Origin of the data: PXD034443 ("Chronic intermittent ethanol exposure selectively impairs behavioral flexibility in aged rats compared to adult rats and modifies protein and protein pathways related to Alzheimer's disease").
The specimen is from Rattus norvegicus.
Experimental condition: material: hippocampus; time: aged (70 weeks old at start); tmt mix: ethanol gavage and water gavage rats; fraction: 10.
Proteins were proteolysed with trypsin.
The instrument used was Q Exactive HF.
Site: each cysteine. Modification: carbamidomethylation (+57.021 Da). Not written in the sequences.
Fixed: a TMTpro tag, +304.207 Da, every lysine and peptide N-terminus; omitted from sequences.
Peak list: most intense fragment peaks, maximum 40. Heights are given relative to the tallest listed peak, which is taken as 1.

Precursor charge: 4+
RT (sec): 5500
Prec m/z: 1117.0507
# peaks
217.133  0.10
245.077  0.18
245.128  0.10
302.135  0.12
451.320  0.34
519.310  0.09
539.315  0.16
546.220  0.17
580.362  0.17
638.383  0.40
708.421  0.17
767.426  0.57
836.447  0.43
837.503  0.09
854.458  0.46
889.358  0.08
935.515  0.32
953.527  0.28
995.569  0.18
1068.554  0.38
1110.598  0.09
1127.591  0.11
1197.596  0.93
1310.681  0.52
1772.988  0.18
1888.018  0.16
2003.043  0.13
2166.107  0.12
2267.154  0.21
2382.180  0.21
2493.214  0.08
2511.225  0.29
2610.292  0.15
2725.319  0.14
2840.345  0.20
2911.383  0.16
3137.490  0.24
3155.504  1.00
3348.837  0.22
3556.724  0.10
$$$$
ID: SFVESVDEIPFADDVEDTYDDKTEDSSLQEK
Assignment confidence: near certain, 99%
Formula: C176[13C]21H301N37[15N]6O73 | Mass error: +1.1 ppm | Matched intensity: 93% | Bonds covered: 24 of 30 | Residues the ladder does not order: S1-F2, P10-F11, K22-E24, S26-L28
Fragment ions: y22 at 3155.504; b8 at 1197.596; b4 at 767.426; b9 at 1310.681; b5 at 854.458; b5-H2O at 836.447; b3 at 638.383; b7 at 1068.554; y1 at 451.320; b6-H2O at 935.515; y16 at 2511.225; b6 at 953.527; y22-H2O at 3137.490; y14 at 2267.154; y15 at 2382.180; y19 at 2840.345; y6 at 995.569; int DE at 245.077; y10 at 1772.988; int PFADD at 546.220; y3 at 708.421; y2 at 580.362; y20 at 2911.383; y11 at 1888.018; b2 at 539.315; y17 at 2610.292; y18 at 2725.319; y12 at 2003.043; y13 at 2166.107; int SVD at 302.135; int PF-CO at 217.133; int PF at 245.128; y7 at 1110.598; y16-H2O at 2493.214